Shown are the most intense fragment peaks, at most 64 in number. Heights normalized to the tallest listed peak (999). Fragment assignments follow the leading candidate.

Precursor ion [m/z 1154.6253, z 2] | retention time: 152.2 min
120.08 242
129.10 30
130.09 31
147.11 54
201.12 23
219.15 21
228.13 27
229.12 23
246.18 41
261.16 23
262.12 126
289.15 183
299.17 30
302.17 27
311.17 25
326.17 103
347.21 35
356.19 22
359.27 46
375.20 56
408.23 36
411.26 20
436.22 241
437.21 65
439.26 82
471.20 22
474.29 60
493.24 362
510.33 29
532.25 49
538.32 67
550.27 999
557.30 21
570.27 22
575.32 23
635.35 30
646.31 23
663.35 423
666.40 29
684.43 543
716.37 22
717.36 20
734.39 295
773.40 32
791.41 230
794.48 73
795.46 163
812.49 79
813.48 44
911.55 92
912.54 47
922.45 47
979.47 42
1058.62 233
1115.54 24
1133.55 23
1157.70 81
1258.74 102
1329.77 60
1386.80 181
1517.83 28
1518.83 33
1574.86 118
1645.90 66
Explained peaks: 147.11 [y(1) +K]; 246.18 [y(2) +V]; 359.27 [y(3) +L]; 474.29 [y(4) +D]; 684.43 [y(6) +PL]; 812.49 [y(7) +Q]; 911.55 [y(8) +V]; 1058.62 [y(9) +F]; 1157.70 [y(10) +V]; 1258.74 [y(11) +T]; 1329.77 [y(12) +A]; 1386.80 [y(13) +G]; 1517.83 [y(14) +M]; 1574.86 [y(15) +G]; 1645.90 [y(16) +A]; 289.15 [b(2) +(fo)-FL]; 436.22 [b(3) +F]; 493.24 [b(4) +G]; 550.27 [b(5) +G]; 663.35 [b(6) +L]; 734.39 [b(7) +A]; 791.41 [b(8) +G]; 922.45 [b(9) +M]; 979.47 [b(10) +G]; 129.10 [y(1)-H2O]; 130.09 [y(1)-NH3]; 794.48 [y(7)-H2O]; 795.46 [y(7)-NH3]; 532.25 [b(5)-H2O]; 773.40 [b(8)-H2O]; 1133.55 [b(12)-H2O]; 261.16 [a(2)]; 408.23 [a(3)]; 635.35 [a(6)]; 201.12 [int. TV]; 228.13 [int. VQ]; 229.12 [int. LD]; 262.12 [int. FGG]; 299.17 [int. GGLA]; 326.17 [int. PLD]; 375.20 [int. FVQ]; 439.26 [int. PLDL]; 538.32 [int. PLDLV]; 120.08 [imm. F]; 1518.83 [y(14) M+1]
Likeliest peptide: (fo)-FLFGGLAGMGATVFVQPLDLVK
Confidence in the match: probable
Modified residues: formylation on the N-terminus | Chemical formula: C110H170N24O28S | Calculated mass: 2307.2337 Da | Explained intensity: 92% | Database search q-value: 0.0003 | Source protein: Mitochondrial 2-oxoglutarate/malate carrier protein (Slc25a11, Q9CR62) | Residues: 25-46

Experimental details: The biological source of the sample is Mus musculus. Sample details: genotype: wild type; material: heart; extract: integral membrane fraction (carbonate-extracted); time: adult. Digestion was done with trypsin.